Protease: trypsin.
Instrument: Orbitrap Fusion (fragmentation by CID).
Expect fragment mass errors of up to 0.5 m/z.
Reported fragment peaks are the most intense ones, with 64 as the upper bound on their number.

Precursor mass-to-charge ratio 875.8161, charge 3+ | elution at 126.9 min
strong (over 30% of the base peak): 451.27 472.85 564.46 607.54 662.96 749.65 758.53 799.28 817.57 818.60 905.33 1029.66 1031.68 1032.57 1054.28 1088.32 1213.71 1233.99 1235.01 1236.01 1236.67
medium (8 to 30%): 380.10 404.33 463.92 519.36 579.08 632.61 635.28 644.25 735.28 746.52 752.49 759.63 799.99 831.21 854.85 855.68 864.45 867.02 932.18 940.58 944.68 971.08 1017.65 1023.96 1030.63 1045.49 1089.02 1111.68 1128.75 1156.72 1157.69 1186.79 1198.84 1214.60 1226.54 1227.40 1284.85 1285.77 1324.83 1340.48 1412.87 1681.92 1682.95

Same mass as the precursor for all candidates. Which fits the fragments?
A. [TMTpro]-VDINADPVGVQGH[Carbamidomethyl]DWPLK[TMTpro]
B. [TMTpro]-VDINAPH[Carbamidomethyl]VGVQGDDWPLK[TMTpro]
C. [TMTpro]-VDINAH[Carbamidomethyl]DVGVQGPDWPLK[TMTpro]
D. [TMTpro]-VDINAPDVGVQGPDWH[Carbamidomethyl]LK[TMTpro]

D
Matching the b and y ions to the spectrum gives 24 for A, 14 for B, 13 for C and 28 for D.

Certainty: 90%
Peak identities:
mz,ion
451.27,y1
564.46,y2
758.53,y3
944.68,y4
472.85,y4^2+
1156.72,y6
579.08,y6^2+
1213.71,y7
607.54,y7^2+
749.65,y10^2+
799.28,y11^2+
905.33,y13^2+
940.58,y14^2+
1054.28,y16^2+
404.33,b1
519.36,b2
746.52,b4
817.57,b5
1029.66,b7
1128.75,b8
1284.85,b10
1412.87,b11
1681.92,b14
1031.68,b16^2+
1088.32,b17^2+
1324.83,y8-NH3
1111.68,y17^2+ or b8-NH3
759.63,y3 isotope
818.60,b5 isotope
1030.63,b7 isotope
1157.69,y6 isotope
1214.60,y7 isotope
1285.77,b10 isotope
1682.95,b14 isotope